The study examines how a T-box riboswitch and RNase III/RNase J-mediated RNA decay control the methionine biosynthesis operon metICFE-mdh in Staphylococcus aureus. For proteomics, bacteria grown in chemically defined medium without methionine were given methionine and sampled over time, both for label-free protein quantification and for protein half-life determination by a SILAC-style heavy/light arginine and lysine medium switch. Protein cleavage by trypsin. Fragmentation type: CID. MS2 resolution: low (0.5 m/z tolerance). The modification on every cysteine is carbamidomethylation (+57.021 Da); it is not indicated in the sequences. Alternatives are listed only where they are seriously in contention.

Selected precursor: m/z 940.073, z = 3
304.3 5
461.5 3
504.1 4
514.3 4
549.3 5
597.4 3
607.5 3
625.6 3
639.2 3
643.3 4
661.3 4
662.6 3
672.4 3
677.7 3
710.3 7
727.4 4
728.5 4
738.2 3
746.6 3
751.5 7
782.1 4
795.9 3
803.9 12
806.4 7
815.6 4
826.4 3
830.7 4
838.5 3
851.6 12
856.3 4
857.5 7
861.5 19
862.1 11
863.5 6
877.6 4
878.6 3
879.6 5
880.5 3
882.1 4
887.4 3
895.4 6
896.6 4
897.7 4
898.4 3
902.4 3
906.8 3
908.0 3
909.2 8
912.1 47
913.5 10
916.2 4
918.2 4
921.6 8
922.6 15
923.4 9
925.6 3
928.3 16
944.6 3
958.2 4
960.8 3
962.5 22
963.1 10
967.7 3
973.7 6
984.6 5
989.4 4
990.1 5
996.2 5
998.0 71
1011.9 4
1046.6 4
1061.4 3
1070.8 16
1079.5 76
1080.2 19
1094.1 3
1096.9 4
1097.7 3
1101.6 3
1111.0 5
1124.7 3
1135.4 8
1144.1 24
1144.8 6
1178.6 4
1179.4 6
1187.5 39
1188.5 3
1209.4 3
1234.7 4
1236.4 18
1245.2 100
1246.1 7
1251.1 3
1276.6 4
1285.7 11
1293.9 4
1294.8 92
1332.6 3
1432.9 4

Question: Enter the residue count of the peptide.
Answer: Residues: 24.

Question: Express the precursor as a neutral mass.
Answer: 2817.197 Da = 3 × (m/z − 1.00728).

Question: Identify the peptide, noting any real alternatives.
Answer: TEVDSEYATTDNEEHIQEQSNQDK[Label:13C(6)15N(2)]
How sure: 99%
Other contenders: none close

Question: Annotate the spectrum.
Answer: {"b(6)": 661.3, "y(6)": 727.4, "y(13)++": 803.9, "y(7)": 856.3, "b(15)++ or y(14)++": 861.5, "b(8)": 895.4, "b(8) isotope": 896.6, "y(15)++": 912.1, "y(16)++": 962.5, "y(17)++": 998.0, "y(18)-H2O++": 1070.8, "y(18)++": 1079.5, "y(19)++": 1144.1, "y(20)++": 1187.5, "y(21)-H2O++ or y(21)-NH3++": 1236.4, "y(21)++": 1245.2, "y(22)-H2O++": 1285.7, "y(22)++": 1294.8}

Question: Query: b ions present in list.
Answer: b6 and b8.